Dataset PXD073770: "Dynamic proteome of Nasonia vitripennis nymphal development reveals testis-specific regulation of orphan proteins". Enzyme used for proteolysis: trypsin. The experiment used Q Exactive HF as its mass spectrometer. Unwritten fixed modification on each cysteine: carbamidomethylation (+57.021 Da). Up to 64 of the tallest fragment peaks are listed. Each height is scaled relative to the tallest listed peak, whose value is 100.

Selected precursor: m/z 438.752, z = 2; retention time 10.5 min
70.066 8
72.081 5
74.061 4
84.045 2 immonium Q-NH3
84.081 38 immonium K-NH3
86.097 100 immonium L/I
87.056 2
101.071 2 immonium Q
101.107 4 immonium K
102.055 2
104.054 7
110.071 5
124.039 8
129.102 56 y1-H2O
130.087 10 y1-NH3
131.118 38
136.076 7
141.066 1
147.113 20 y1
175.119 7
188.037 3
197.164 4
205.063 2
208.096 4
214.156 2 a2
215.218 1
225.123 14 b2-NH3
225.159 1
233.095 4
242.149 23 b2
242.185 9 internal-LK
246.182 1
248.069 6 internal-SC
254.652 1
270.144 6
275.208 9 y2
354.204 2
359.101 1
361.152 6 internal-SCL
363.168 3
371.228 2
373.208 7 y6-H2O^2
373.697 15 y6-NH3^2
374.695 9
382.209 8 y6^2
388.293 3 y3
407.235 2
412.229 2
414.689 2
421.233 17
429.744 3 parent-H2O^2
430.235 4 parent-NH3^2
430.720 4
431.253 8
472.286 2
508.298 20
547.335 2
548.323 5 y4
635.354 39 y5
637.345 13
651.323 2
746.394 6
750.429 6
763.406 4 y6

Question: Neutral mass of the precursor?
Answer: Applying (m/z − 1.00728) × 2 yields 875.489 Da.

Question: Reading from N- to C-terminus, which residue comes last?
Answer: K = lysine.

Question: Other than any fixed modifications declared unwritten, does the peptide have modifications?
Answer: No, there is none to report.

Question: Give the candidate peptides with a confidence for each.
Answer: LQSCLKK
Confidence: 0.99

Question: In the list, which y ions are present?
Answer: y1, y2, y3, y4, y5 and y6.

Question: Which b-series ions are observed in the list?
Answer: b2.

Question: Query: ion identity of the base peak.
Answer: At m/z 86.097 the ion is immonium L/I, which denotes the immonium ion of leucine or isoleucine.

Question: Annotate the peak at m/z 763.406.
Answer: m/z: 763.406 | Ion: y6 | Description: the last 6 residues (QSCLKK), charge 1+